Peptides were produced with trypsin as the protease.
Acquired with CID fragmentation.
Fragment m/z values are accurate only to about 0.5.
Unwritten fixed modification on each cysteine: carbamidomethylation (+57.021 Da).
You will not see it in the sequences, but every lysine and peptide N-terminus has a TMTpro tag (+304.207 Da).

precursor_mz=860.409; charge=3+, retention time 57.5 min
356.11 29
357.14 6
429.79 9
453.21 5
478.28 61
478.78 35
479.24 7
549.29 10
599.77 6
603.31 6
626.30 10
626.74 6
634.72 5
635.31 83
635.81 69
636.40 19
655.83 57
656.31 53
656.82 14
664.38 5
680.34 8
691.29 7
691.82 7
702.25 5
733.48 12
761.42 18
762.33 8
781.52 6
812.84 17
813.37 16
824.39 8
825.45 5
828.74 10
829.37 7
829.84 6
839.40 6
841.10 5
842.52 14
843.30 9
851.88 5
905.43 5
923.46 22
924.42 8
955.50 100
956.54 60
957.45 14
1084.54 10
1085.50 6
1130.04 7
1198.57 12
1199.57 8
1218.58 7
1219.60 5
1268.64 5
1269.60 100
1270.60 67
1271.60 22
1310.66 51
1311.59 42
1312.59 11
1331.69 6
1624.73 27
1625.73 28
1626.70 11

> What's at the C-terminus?
It is arginine (R).

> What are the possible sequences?
* SCGAGSVM[Oxidation]QAPEEPPPDQVFR (prob. 0.99)

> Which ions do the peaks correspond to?
429.79  y7 2+
478.28  y8 2+
549.29  y4
599.77  b9 2+
626.30  b10-H2O 2+
635.31  b10 2+
655.83  y11 2+
664.38  y5
680.34  b4
691.82  y12 2+
761.42  y6
762.33  y6 iso1
812.84  b13 2+
824.39  b6
825.45  b6 iso1
828.74  y14 2+
905.43  b7-H2O
923.46  b7
924.42  b7 iso1
955.50  y8
956.54  y8 iso1
1084.54  y9
1198.57  b9
1199.57  b9 iso1
1269.60  b10
1270.60  b10 iso1
1310.66  y11
1311.59  y11 iso1
1624.73  b13
1625.73  b13 iso1

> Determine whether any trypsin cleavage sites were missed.
It has none.